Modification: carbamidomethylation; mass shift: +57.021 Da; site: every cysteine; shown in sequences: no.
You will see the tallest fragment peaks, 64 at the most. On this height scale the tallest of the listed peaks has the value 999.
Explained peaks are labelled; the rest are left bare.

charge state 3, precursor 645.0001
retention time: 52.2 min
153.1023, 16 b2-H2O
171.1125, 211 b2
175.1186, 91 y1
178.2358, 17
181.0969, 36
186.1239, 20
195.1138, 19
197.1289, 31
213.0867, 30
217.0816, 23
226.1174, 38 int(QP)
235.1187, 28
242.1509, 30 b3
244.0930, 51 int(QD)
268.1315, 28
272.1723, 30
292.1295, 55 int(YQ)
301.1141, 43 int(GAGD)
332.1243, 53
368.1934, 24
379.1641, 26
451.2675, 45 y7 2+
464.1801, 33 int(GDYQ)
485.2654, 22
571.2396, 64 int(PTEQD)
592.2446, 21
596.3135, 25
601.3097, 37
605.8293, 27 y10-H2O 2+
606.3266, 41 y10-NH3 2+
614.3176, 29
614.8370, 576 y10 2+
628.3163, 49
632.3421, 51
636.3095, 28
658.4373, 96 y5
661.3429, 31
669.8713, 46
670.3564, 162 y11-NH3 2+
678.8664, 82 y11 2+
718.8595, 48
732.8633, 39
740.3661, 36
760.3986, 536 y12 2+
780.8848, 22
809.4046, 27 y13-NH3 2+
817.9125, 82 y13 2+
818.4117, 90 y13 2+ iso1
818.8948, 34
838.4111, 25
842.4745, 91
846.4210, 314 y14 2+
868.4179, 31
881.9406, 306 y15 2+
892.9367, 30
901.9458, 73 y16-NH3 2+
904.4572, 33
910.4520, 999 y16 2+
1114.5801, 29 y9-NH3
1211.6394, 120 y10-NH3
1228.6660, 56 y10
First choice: IGAGDYQPTEQDILRTR
Reliability: confident
PTMs: none
Precursor mass error: +4.3 ppm
Share of listed intensity explained: 80%
Cleavages seen: 10 of 16
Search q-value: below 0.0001
Protein: Guanine nucleotide-binding protein G(o) subunit alpha (Gnao1, P18872)
Position in protein: 163-179
Organism: Mus musculus
Neutral mass: 1931.978 Da
Order not shown by the fragments: P8-E10, Q11-D12, I13-T16

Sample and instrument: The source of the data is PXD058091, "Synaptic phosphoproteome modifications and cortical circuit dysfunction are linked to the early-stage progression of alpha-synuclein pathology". The sample was taken from Mus musculus. Sample conditions: strain: C57; material: sensorimotor cortex homogenate; treatment: alpha-synuclein preformed fibrils; time: 3 months post-injection; extract: phosphopeptide enrichment (PolyMAC). The proteins had been digested by trypsin. Mass spectrometer Orbitrap Fusion Lumos, fragmentation HCD.